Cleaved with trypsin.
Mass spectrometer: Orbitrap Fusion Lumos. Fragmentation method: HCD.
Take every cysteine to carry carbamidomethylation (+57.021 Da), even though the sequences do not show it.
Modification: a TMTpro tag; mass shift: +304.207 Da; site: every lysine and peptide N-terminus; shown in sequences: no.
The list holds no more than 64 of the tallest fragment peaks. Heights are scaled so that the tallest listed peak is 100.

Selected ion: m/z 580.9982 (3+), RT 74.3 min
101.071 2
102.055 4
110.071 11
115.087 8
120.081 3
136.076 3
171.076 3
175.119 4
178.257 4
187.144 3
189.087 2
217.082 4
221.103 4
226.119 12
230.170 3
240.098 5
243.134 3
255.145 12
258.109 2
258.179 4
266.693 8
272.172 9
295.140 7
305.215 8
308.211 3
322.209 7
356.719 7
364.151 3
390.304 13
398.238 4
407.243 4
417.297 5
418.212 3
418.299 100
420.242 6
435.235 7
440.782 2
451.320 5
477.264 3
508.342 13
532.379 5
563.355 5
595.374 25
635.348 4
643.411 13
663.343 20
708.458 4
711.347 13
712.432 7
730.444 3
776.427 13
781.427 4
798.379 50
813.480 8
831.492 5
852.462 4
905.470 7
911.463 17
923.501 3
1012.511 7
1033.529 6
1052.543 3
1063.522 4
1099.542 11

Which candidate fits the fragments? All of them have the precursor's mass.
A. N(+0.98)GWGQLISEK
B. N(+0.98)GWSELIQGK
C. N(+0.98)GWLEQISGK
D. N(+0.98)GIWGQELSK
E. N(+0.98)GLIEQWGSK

C: N(+0.98)GWLEQISGK. The number of matched b and y ions is 4 for A, 5 for B, 10 for C, 4 for D and 4 for E.

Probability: 99%
Fragment matches: 595.374 -> y3; 663.343 -> b3; 508.342 -> y2; 776.427 -> b4; 305.215 -> tag ion; 905.470 -> b5; 420.242 -> b1; 1033.529 -> b6; 451.320 -> y1; 708.458 -> y4; 102.055 -> immonium E; 635.348 -> a3; 477.264 -> b2; 101.071 -> immonium Q